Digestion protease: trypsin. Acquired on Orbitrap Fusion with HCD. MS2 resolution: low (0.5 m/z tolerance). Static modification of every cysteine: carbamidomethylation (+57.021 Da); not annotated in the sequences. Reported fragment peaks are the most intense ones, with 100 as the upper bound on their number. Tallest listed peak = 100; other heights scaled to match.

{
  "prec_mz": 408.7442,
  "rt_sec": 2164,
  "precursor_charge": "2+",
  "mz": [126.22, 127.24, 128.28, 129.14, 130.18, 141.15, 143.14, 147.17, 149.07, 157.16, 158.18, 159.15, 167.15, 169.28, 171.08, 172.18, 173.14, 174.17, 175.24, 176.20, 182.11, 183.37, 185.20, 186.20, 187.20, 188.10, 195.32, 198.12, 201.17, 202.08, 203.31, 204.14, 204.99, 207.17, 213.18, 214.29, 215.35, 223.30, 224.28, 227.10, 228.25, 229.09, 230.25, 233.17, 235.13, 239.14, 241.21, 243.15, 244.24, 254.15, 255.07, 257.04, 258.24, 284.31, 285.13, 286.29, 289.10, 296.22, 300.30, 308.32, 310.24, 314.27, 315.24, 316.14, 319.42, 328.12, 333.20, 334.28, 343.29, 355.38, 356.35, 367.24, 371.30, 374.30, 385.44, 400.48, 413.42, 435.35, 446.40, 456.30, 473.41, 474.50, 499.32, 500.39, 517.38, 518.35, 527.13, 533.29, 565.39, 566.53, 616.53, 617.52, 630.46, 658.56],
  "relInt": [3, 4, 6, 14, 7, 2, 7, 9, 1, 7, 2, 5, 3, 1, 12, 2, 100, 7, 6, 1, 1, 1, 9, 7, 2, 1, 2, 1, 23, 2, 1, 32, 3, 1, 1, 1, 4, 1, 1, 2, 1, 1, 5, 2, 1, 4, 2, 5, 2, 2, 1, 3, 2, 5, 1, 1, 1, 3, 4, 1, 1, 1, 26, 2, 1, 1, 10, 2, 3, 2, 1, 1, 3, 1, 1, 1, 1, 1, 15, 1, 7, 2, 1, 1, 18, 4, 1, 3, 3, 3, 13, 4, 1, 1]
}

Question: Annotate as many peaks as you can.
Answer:
* 147.17 = y_1 +K
* 204.14 = y_2 +G
* 333.20 = y_3 +E
* 446.40 = y_4 +L
* 517.38 = y_5 +A
* 616.53 = y_6 +V
* 201.17 = b_2 +SL
* 300.30 = b_3 +V
* 371.30 = b_4 +A
* 129.14 = y_1-18
* 315.24 = y_3-18
* 173.14 = a_2
* 343.29 = a_4
* 518.35 = y_5 M+1
* 617.52 = y_6 M+1

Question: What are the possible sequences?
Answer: SLVALEGK (very strong, 98%)

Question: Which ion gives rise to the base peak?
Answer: m/z 173.14 is due to a_2, that is, the first 2 residues (SL), charge 1+, minus CO.

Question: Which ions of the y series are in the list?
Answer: y1, y2, y3, y4, y5 and y6.